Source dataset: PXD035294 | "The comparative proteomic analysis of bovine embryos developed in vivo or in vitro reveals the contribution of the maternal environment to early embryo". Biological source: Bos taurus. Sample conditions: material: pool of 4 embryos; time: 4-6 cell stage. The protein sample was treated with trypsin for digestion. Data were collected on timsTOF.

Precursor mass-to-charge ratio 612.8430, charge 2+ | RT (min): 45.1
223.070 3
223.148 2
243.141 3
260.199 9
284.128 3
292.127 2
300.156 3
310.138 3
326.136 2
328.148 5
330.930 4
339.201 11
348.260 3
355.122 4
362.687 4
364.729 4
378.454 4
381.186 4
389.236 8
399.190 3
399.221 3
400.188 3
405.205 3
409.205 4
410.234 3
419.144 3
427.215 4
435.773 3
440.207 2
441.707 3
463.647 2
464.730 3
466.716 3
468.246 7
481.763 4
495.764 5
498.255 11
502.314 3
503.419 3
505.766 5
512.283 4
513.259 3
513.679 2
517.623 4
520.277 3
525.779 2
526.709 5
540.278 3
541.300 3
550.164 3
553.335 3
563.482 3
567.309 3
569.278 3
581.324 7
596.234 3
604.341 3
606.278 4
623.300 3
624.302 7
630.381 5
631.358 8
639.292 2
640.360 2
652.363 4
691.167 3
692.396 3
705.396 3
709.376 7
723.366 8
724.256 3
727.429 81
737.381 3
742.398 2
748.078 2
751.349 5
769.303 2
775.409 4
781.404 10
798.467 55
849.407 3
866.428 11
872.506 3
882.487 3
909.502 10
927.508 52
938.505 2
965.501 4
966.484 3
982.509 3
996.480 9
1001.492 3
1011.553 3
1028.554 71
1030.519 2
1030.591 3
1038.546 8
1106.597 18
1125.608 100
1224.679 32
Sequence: VPTEAPQLELK (99%)
Monoisotopic mass: 1223.6762 Da
Precursor mass error: -3.8 ppm
Source protein: BRO1 domain-containing protein BROX (BROX, A0AAA9S9F0)
Species: Bos taurus
Annotation: y2 (260.199), PTE-H2O internal (310.138), PTE internal (328.148), PQL internal (339.201), y3 (389.236), a4 (399.221), b4-H2O (409.205), APQL internal (410.234), b4 (427.215), PQLE internal (468.246), b5 (498.255), y4 (502.314), PQLEL internal (581.324), precursor-NH3^2 (604.341), y5 (630.381), b7 (723.366), y6 (727.429), y7 (798.467), y8-H2O (909.502), y8 (927.508), b9 (965.501), y9 (1028.554), y10 (1125.608), precursor (1224.679)